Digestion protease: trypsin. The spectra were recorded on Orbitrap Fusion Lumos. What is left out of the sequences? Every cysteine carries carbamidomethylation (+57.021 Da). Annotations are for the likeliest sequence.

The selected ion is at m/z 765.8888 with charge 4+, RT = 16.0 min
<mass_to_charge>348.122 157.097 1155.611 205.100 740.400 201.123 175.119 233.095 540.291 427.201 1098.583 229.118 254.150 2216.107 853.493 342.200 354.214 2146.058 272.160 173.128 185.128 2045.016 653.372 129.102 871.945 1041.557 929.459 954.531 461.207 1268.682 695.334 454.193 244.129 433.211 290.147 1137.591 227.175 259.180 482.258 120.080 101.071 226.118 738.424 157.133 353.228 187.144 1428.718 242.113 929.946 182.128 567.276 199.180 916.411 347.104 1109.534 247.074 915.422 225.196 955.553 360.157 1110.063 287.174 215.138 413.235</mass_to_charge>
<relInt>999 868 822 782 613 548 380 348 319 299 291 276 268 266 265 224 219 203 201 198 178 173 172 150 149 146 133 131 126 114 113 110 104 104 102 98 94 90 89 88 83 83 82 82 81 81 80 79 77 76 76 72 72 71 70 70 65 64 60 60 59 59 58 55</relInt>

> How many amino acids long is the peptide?
Its length is 29 residues.

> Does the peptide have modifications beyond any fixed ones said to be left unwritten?
No, none.

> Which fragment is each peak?
175.119 -> y1 | 290.147 -> y2 | 427.201 -> y3 | 540.291 -> y4 | 653.372 -> y5 | 740.400 -> y6 | 853.493 -> y7 | 954.531 -> y8 | 1041.557 -> y9 | 1098.583 -> y10 | 1155.611 -> y11 | 1268.682 -> y12 | 1428.718 -> y13 | 871.945 -> y16++ | 929.459 -> y17++ | 2216.107 -> y21 | 233.095 -> b2 | 348.122 -> b3 | 461.207 -> b4 | 1137.591 -> y11-H2O | 205.100 -> a2 | 433.211 -> a4 | 157.133 -> internal LA-CO | 173.128 -> internal SL-CO | 185.128 -> internal LA | 187.144 -> internal TL-CO | 199.180 -> internal IL-CO | 201.123 -> internal SL | 215.138 -> internal TL | 227.175 -> internal IL | 229.118 -> internal DI | 244.129 -> internal DK | 247.074 -> internal MD | 254.150 -> internal LAS-H2O | 272.160 -> internal LAS | 342.200 -> internal DIL | 347.104 -> internal GEC | 360.157 -> internal MDI

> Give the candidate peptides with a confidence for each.
TMDILASLATSVDKGECLGGSTLSLLHDR (confidence 99%)

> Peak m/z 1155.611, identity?
m/z: 1155.611 | Ion: y11 | Description: the last 11 residues (GGSTLSLLHDR), charge 1+

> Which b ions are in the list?
b2, b3 and b4.

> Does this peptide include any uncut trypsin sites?
Missed cleavages: 1; C-terminal to K14.

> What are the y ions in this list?
y1, y2, y3, y4, y5, y6, y7, y8, y9, y10, y11, y12, y13, y16, y17 and y21.